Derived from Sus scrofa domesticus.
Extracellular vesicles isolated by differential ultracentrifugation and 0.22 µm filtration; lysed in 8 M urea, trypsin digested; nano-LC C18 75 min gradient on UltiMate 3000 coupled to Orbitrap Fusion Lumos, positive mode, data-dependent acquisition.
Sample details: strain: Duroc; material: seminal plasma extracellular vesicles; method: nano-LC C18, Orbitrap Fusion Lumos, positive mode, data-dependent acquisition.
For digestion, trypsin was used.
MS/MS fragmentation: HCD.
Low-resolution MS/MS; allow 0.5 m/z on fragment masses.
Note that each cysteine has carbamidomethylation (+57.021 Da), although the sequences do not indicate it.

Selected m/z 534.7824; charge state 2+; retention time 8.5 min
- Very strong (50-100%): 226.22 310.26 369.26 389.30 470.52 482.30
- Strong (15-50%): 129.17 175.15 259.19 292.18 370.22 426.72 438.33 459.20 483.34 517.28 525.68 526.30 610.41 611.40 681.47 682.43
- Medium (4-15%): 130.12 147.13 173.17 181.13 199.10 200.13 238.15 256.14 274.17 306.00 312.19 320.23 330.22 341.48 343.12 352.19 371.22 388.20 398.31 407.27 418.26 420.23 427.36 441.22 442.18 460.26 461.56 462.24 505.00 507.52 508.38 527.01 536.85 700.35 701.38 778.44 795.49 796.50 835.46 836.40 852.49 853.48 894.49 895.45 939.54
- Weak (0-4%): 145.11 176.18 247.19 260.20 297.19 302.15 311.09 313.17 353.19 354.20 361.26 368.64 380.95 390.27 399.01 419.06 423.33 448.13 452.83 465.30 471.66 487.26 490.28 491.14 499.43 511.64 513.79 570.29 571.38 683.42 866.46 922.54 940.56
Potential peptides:
1. [Acetyl]-SSGNAKIGHR | 0.99
Mods: acetylation on the N-terminus
Molecular formula: C43H73N17O15
Share of listed intensity explained: 44%
Backbone bonds with an ion: 9 of 9
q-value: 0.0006
Measured neutral mass: 1067.550 Da
Order taken from the database: none
Fragment annotation: 482.30: y4; 470.52: y9++; 369.26: y3; 610.41: y5; 175.15: y1; 681.47: y6; 459.20: b5; 426.72: y8++; 525.68: precursor-H2O++; 483.34: y4 13C; 611.40: y5 13C; 199.10: b2-H2O; 256.14: b3-H2O; 388.20: b4; 852.49: y8; 795.49: y7; 341.48: y6++; 700.35: b7; 441.22: b5-H2O; 398.31: y7++; 894.49: b9; 312.19: y2; 352.19: y3-NH3; 853.48: y8 13C; 130.12: b1; 895.45: b9 13C; 460.26: b5 13C; 939.54: y9; 274.17: b3; 835.46: y8-NH3; 778.44: y7-NH3; 940.56: y9 13C; 570.29: b6-NH3; 465.30: y4-NH3; 922.54: y9-NH3; 866.46: a9; 353.19: y3-NH3 13C